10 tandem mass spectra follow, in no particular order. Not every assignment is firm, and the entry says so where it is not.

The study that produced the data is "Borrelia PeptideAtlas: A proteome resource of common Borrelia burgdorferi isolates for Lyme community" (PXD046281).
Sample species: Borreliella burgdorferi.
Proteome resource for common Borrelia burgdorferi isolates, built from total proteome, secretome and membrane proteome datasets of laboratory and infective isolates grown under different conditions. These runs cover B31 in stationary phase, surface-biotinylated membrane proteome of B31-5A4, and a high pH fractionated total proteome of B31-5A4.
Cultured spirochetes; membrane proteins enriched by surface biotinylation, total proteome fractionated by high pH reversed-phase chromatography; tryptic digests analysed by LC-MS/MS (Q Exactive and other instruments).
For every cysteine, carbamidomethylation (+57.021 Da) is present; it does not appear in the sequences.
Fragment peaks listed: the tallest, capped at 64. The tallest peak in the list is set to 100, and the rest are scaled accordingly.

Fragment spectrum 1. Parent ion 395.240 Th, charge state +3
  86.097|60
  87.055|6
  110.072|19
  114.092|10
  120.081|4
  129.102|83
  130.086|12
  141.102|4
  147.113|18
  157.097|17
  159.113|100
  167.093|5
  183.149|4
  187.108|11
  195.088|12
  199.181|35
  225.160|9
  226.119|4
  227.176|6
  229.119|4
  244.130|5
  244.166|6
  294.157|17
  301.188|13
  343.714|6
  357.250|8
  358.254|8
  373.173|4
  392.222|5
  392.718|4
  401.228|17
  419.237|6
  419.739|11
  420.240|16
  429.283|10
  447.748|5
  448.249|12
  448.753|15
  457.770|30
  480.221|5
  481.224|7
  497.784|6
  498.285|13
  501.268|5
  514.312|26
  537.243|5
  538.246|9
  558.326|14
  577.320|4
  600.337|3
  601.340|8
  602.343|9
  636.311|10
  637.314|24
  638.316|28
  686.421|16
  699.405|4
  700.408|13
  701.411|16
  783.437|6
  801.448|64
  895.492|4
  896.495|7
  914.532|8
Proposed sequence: (ac)-ILIDKEKGPK as its M+1 isotope
Certainty: good
Modified residues: acetylation on the N-terminus
Elemental formula: C54H95N13O16
Backbone bonds with an ion: 9 of 9
Precursor neutral mass: 1182.698 Da (M+1 peak)
Fragment ions: y1 at 147.113; y2 at 244.166; y3 at 301.188; y4 at 429.283; y5 at 558.326; y6 at 686.421; y6++ at 343.714; y7 at 801.448; y7++ at 401.228; y8 at 914.532; y8++ at 457.770; y9++ at 514.312; y1-H2O at 129.102; y1-NH3 at 130.086; y7-H2O at 783.437; y7-H2O++ at 392.222; y7-NH3++ at 392.718; DKE internal at 373.173; DKEK internal at 501.268; immonium L/I at 86.097

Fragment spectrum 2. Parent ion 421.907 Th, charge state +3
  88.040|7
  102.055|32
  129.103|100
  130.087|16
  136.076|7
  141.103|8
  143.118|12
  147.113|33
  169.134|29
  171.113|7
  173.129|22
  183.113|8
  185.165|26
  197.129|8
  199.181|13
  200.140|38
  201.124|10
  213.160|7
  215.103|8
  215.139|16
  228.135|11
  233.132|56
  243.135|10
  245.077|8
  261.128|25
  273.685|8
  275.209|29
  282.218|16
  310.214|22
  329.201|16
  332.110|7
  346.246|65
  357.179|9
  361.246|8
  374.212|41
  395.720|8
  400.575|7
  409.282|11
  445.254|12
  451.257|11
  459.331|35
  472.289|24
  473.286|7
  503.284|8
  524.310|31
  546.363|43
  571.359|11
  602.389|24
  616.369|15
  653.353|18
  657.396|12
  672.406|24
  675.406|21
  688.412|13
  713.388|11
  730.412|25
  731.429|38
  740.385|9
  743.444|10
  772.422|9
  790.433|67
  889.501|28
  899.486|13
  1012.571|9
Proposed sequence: M(ox)LIVDESLAKK as its M+1 isotope
Certainty: firm
Modified residues: oxidation on M1
Elemental formula: C55H99N13O18S
Backbone bonds with an ion: 9 of 10
Precursor neutral mass: 1262.699 Da (M+1 peak)
Fragment ions: y1 at 147.113; y2 at 275.209; y3 at 346.246; y4 at 459.331; y5 at 546.363; y5++ at 273.685; y6 at 675.406; y7 at 790.433; y7++ at 395.720; y8 at 889.501; y8++ at 445.254; b2 at 261.128; b3 at 374.212; y1-H2O at 129.103; y1-NH3 at 130.087; y6-H2O at 657.396; y6-H2O++ at 329.201; y7-H2O at 772.422; b2-CH4SO at 197.129; b3-CH4SO at 310.214; b4-CH4SO at 409.282; b5-CH4SO at 524.310; b6-CH4SO at 653.353; b7-CH4SO at 740.385; a2 at 233.132; SL-CO internal at 173.129; SL-H2O internal at 183.113; IV-CO internal at 185.165; AK internal at 200.140; SL internal at 201.124; IV internal at 213.160; VD internal at 215.103; DE internal at 245.077; DES internal at 332.110; immonium D at 88.040; immonium E at 102.055

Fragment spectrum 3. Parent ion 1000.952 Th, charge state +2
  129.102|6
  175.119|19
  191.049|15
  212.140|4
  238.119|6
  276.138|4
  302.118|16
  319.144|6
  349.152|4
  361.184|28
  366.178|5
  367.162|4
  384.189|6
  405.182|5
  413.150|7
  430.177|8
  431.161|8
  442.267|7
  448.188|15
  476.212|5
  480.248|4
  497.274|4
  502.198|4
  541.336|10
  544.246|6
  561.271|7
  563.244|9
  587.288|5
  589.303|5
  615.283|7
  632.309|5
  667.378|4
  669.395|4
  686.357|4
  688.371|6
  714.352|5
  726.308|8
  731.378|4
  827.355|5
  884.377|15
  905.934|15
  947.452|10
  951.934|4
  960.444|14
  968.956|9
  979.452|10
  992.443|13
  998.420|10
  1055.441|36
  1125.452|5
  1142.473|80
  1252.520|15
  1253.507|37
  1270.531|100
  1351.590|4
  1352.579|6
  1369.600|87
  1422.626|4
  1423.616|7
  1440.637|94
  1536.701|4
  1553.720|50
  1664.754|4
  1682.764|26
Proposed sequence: (ac)-M(ox)KELAVQSGNGTYSDADR as its M+1 isotope
Certainty: firm
Modified residues: acetylation on the N-terminus and oxidation on M1
Elemental formula: C81H130N24O33S
Backbone bonds with an ion: 16 of 17
Precursor neutral mass: 1999.889 Da (M+1 peak)
Fragment ions: y1 at 175.119; y3 at 361.184; y4 at 476.212; y5 at 563.244; y6 at 726.308; y7 at 827.355; y8 at 884.377; y9 at 998.420; y10 at 1055.441; y11 at 1142.473; y12 at 1270.531; y13 at 1369.600; y14 at 1440.637; y15 at 1553.720; y16 at 1682.764; y17++ at 905.934; b11++ at 587.288; y11-NH3 at 1125.452; y12-H2O at 1252.520; y12-NH3 at 1253.507; y13-H2O at 1351.590; y13-NH3 at 1352.579; y14-H2O at 1422.626; y14-NH3 at 1423.616; y15-NH3 at 1536.701; y16-H2O at 1664.754; KELA internal at 442.267

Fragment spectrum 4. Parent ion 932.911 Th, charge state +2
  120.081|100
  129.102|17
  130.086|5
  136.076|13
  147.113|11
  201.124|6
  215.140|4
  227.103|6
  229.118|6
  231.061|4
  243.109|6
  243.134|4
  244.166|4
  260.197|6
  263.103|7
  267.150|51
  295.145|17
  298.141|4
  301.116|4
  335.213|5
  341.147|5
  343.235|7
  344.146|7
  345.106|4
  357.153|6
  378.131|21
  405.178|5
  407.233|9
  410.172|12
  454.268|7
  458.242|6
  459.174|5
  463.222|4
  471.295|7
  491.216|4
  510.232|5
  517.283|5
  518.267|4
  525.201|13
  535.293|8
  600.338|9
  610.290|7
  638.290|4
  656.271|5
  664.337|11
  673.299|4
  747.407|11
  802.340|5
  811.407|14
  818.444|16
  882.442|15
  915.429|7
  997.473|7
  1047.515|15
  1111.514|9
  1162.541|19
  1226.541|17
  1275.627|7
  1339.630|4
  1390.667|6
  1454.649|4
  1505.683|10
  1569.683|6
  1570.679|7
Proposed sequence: FFDDLDNDAFEQM(ox)IK as its M+1 isotope
Certainty: firm
Modified residues: oxidation on M13
Elemental formula: C83H118N18O29S
Backbone bonds with an ion: 13 of 14
Precursor neutral mass: 1863.807 Da (M+1 peak)
Fragment ions: y1 at 147.113; y2 at 260.197; y3 at 407.233; y4 at 535.293; y5 at 664.337; y6 at 811.407; y7 at 882.442; y8 at 997.473; y9 at 1111.514; y10 at 1226.541; y11 at 1339.630; y12 at 1454.649; y13 at 1569.683; b2 at 295.145; b3 at 410.172; b4 at 525.201; b5 at 638.290; y1-H2O at 129.102; y1-NH3 at 130.086; y3-CH4SO at 343.235; y4-CH4SO at 471.295; y4-H2O at 517.283; y4-NH3 at 518.267; y5-CH4SO at 600.338; y6-CH4SO at 747.407; y7-CH4SO at 818.444; y9-CH4SO at 1047.515; y10-CH4SO at 1162.541; y11-CH4SO at 1275.627; y12-CH4SO at 1390.667; y13-CH4SO at 1505.683; a2 at 267.150; a5 at 610.290; DL-CO internal at 201.124; DL internal at 229.118; DD internal at 231.061; FD internal at 263.103; NDA internal at 301.116; DDL internal at 344.146; DND internal at 345.106; FDD internal at 378.131; FEQ internal at 405.178; DDLD internal at 459.174; FDDL internal at 491.216; immonium F at 120.081; y13 13C at 1570.679

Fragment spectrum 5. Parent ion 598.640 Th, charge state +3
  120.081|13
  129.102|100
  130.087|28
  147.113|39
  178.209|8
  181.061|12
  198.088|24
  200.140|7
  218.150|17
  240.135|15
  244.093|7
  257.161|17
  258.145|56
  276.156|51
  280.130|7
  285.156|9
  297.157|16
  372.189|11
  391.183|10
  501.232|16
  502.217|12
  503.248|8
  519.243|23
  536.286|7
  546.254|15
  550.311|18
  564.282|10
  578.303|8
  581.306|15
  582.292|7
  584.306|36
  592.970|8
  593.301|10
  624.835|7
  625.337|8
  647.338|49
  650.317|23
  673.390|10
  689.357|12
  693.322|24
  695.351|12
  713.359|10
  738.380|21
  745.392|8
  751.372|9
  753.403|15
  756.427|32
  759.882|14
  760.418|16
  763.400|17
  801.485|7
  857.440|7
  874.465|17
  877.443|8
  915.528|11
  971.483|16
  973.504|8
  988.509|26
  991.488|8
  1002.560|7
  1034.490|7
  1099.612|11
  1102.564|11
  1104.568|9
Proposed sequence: (ac)-SGTKEFINNLKQDEK as its M+1 isotope
Certainty: firm
Modified residues: acetylation on the N-terminus
Elemental formula: C77H125N21O28
Backbone bonds with an ion: 12 of 14
Precursor neutral mass: 1792.898 Da (M+1 peak)
Fragment ions: y1 at 147.113; y2 at 276.156; y3 at 391.183; y4 at 519.243; y5 at 647.338; y6 at 760.418; y7 at 874.465; y8 at 988.509; y10++ at 624.835; y11++ at 689.357; y12++ at 753.403; y13+++ at 536.286; y1-H2O at 129.102; y1-NH3 at 130.087; y2-H2O at 258.145; y4-H2O at 501.232; y4-NH3 at 502.217; y7-NH3 at 857.440; y8-NH3 at 971.483; KQD internal at 372.189; immonium F at 120.081; y10++ 13C at 625.337

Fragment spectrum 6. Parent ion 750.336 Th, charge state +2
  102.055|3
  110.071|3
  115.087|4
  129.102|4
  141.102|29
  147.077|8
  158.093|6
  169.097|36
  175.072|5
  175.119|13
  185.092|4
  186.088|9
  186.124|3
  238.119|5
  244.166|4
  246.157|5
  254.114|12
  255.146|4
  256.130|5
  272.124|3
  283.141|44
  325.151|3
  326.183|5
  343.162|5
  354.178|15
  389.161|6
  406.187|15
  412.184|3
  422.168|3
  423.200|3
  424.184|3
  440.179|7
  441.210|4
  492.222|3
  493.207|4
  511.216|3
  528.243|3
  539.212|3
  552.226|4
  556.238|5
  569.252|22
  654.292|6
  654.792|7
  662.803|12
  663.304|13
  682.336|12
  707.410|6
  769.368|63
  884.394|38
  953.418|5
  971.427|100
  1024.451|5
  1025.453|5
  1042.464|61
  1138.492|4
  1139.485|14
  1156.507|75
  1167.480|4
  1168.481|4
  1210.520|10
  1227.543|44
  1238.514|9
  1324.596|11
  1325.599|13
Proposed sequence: SSPANASDSLYCAR as its M+1 isotope
Certainty: firm
Modified residues: only the fixed ones
Elemental formula: C60H95N19O24S
Backbone bonds with an ion: 12 of 13
Precursor neutral mass: 1498.657 Da (M+1 peak)
Fragment ions: y1 at 175.119; y2 at 246.157; y3 at 406.187; y4 at 569.252; y5 at 682.336; y6 at 769.368; y7 at 884.394; y8 at 971.427; y9 at 1042.464; y10 at 1156.507; y11 at 1227.543; y12++ at 662.803; b2 at 175.072; b3 at 272.124; b4 at 343.162; b6 at 528.243; y1-NH3 at 158.093; y3-NH3 at 389.161; y4-NH3 at 552.226; y8-H2O at 953.418; y9-H2O at 1024.451; y10-H2O at 1138.492; y10-NH3 at 1139.485; y11-NH3 at 1210.520; y12-NH3++ at 654.292; b3-H2O at 254.114; b4-H2O at 325.151; b5-NH3 at 440.179; b6-NH3 at 511.216; a2 at 147.077; PA-CO internal at 141.102; PA internal at 169.097; SP internal at 185.092; AN internal at 186.088; SPA-H2O internal at 238.119; SPA internal at 256.130; PAN internal at 283.141; PANA internal at 354.178; PANAS internal at 441.210; PANASD internal at 556.238; y12-NH3++ 13C at 654.792; y12++ 13C at 663.304; y9-H2O 13C at 1025.453

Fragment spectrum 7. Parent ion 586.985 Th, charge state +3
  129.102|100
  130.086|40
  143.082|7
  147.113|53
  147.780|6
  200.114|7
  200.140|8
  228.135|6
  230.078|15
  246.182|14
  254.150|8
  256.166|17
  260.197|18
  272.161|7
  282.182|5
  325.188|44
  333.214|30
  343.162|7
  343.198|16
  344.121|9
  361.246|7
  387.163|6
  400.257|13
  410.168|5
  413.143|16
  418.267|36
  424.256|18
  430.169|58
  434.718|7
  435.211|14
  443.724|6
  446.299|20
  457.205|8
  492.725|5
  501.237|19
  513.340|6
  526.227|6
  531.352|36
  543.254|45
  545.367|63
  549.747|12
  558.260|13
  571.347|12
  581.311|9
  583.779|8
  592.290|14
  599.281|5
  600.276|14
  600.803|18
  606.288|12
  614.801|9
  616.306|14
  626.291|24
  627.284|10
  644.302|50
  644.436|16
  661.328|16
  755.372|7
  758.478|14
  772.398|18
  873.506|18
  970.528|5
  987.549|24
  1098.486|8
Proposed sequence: (ac)-RDDLTKNDNIIGTIK as its M+1 isotope
Certainty: tentative
Competing matches: (ac)-RDDLTKN(deam)DNIIGTIK (tentative)
Precursor neutral mass: 1757.933 Da (M+1 peak)
Fragment ions for the leading candidate: y1 at 147.113; y2 at 260.197; y3 at 361.246; y4 at 418.267; y5 at 531.352; y6 at 644.436; y7 at 758.478; y8 at 873.506; y9 at 987.549; y1-H2O at 129.102; y1-NH3 at 130.086; y4-H2O at 400.257; y5-H2O at 513.340; y9-NH3 at 970.528; IGT-H2O internal at 254.150; IGT internal at 272.161; DNI internal at 343.162; NDN internal at 344.121; NDNI internal at 457.205

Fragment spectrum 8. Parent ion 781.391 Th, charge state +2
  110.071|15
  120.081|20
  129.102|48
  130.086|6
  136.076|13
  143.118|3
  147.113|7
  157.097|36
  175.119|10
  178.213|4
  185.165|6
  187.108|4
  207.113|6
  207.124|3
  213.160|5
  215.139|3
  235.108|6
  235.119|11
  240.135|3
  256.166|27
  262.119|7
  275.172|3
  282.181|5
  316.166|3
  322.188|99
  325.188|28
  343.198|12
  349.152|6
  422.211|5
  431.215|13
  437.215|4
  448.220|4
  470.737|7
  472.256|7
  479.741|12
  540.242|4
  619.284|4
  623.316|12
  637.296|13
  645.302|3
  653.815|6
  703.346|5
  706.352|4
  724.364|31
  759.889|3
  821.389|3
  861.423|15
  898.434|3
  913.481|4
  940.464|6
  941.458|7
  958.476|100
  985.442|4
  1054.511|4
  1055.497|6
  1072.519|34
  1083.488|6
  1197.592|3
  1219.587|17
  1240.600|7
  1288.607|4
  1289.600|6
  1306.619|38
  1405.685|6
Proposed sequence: (ac)-IVSFNPHTSVDFR as its M+1 isotope
Certainty: firm
Modified residues: acetylation on the N-terminus
Elemental formula: C71H105N19O21
Backbone bonds with an ion: 11 of 12
Precursor neutral mass: 1560.767 Da (M+1 peak)
Fragment ions: y1 at 175.119; y2 at 322.188; y3 at 437.215; y5 at 623.316; y6 at 724.364; y7 at 861.423; y7++ at 431.215; y8 at 958.476; y8++ at 479.741; y9 at 1072.519; y10 at 1219.587; y11 at 1306.619; y11++ at 653.815; y12 at 1405.685; y12++ at 703.346; y6-H2O at 706.352; y7-H2O++ at 422.211; y8-H2O at 940.464; y8-H2O++ at 470.737; y9-H2O at 1054.511; y9-NH3 at 1055.497; y11-H2O at 1288.607; y11-NH3 at 1289.600; y11-NH3++ at 645.302; VS internal at 187.108; SF-CO internal at 207.113; PH-CO internal at 207.124; SF internal at 235.108; PH internal at 235.119; FN internal at 262.119; SFN internal at 349.152; VSFN internal at 448.220; PHTSVD internal at 637.296; immonium H at 110.071; immonium F at 120.081; y8-H2O 13C at 941.458

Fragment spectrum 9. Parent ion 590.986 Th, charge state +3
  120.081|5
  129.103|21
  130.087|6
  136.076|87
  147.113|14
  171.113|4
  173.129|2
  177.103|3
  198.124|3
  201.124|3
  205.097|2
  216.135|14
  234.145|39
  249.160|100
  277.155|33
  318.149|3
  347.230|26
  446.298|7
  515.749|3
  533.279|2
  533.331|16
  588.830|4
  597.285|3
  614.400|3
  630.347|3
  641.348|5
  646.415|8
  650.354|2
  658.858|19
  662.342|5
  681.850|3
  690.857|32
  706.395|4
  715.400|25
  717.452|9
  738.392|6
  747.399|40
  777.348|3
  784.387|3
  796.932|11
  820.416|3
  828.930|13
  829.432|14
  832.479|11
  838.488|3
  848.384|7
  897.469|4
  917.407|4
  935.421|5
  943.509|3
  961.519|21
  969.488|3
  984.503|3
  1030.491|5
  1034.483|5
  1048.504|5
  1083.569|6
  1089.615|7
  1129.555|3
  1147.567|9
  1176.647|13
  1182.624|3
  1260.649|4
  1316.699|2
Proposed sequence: LYLGM(ox)SKEDALSVLSK as its M+1 isotope
Certainty: firm
Modified residues: oxidation on M5
Elemental formula: C78H132N18O26S
Backbone bonds with an ion: 15 of 15
Precursor neutral mass: 1769.936 Da (M+1 peak)
Fragment ions: y1 at 147.113; y2 at 234.145; y3 at 347.230; y4 at 446.298; y5 at 533.331; y6 at 646.415; y7 at 717.452; y8 at 832.479; y9 at 961.519; y10 at 1089.615; y11 at 1176.647; y11++ at 588.830; y12++ at 662.342; y13++ at 690.857; y14++ at 747.399; y15++ at 828.930; b2 at 277.155; y1-H2O at 129.103; y1-NH3 at 130.087; y2-H2O at 216.135; y9-H2O at 943.509; y12-CH4SO++ at 630.347; y13-CH4SO at 1316.699; y13-CH4SO++ at 658.858; y13-H2O++ at 681.850; y14-CH4SO++ at 715.400; y14-H2O++ at 738.392; y15-CH4SO++ at 796.932; y15-NH3++ at 820.416; b12-CH4SO at 1260.649; a2 at 249.160; LG internal at 171.113; LS-CO internal at 173.129; LS internal at 201.124; LGM(ox) internal at 318.149; immonium Y at 136.076; y15++ 13C at 829.432

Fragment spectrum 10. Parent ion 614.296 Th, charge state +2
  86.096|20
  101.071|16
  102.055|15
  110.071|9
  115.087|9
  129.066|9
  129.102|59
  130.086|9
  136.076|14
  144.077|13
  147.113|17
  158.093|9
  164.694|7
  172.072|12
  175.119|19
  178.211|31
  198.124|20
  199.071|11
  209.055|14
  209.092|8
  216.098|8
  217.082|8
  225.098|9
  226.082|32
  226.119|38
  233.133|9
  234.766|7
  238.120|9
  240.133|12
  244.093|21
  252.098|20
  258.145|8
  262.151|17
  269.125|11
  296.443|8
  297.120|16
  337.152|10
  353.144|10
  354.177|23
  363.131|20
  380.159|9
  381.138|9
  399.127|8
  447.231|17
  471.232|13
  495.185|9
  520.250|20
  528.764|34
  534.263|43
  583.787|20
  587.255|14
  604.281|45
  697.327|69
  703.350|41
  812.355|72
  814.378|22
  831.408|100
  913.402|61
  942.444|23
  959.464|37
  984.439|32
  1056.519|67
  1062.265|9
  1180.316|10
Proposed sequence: (ac)-QPQQVNNNSR as its M+1 isotope
Certainty: fair
Competing matches: (ac)-Q(deam)PQQVNNNSR (speculative)
Precursor neutral mass: 1226.577 Da (M+1 peak)
Fragment ions for the leading candidate: y1 at 175.119; y2 at 262.151; y5 at 604.281; y6 at 703.350; y7 at 831.408; y8 at 959.464; y9 at 1056.519; y9++ at 528.764; y1-NH3 at 158.093; y5-NH3 at 587.255; y7-NH3 at 814.378; y8-NH3 at 942.444; y8-H2O++ at 471.232; y9-NH3++ at 520.250; a2 at 240.133; PQQ internal at 354.177; immonium Q at 101.071